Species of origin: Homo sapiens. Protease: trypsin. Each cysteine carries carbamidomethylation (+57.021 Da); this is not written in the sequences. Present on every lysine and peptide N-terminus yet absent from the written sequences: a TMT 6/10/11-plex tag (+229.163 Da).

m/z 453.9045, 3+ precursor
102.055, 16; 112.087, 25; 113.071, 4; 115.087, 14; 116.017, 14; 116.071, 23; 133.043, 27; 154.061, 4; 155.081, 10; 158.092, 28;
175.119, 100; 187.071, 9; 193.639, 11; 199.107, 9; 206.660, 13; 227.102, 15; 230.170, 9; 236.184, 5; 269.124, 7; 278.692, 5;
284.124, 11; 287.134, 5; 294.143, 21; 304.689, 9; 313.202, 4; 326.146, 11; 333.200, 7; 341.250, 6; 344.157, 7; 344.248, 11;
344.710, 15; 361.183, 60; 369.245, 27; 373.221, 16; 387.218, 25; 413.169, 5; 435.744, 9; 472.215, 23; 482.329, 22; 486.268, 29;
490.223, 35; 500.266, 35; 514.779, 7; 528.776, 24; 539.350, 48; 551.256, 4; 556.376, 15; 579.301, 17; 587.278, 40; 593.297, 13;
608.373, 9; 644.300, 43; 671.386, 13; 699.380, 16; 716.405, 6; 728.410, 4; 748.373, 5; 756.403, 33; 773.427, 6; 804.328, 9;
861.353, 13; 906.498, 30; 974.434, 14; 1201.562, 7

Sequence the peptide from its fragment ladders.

The precursor m/z of 453.9045 at charge 3+ translates to a neutral mass of 1358.692 Da.

Stepping through the y ions from the C-terminus, beginning from water plus a proton (19.018):
y1 175.119: +156.101 = R
y? 361.183: +186.064 = possibly W, or A + D, or E + G (order not shown)
y? 490.223: +129.040 = E
y? 587.278: +97.055 = P
y? 644.300: +57.022 = G
y? 804.328: +160.028 = C(+57.02)
y? 861.353: +57.025 = G
y? 974.434: +113.081 = L/I
Final y -> MH+: 385.26 = R with the terminal +229.16

The b series is read from the N-terminus and starts from a proton (1.007):
b? 556.376: +555.369 = a gap, not read here
b? 716.405: +160.029 = C(+57.02)
b? 773.427: +57.022 = G

Sequence with mass gaps: RLGCGPE[186.064]R. I and L are not distinguished.

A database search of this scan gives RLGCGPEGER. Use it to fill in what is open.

GE weighs 186.064, for the gap of 186.064.
Total: 1358.693 Da calculated, 1358.692 Da from the precursor.

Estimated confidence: 99%
Fragment ions: 175.12 y1 | 361.18 y3 | 490.22 y4 | 587.28 y5 | 294.14 y5^2+ | 644.30 y6 | 804.33 y7 | 861.35 y8 | 974.43 y9 | 193.64 b1^2+ | 556.38 b3 | 278.69 b3^2+ | 716.41 b4 | 773.43 b5 | 387.22 b5^2+ | 435.74 b6^2+ | 500.27 b7^2+ | 528.78 b8^2+ | 593.30 b9^2+ | 158.09 y1-NH3 | 287.13 y2-NH3 | 344.16 y3-NH3 | 472.22 y4-H2O | 482.33 b2-NH3 | 539.35 b3-NH3 | 699.38 b4-NH3 | 756.40 b5-NH3 | 155.08 internal GP | 187.07 internal EG | 199.11 internal PE-CO | 227.10 internal PE | 284.12 internal GPE | 413.17 internal PEGE | 102.06 E immonium | 112.09 R-NH3 immonium | 133.04 C(cam) immonium | 230.17 whole tag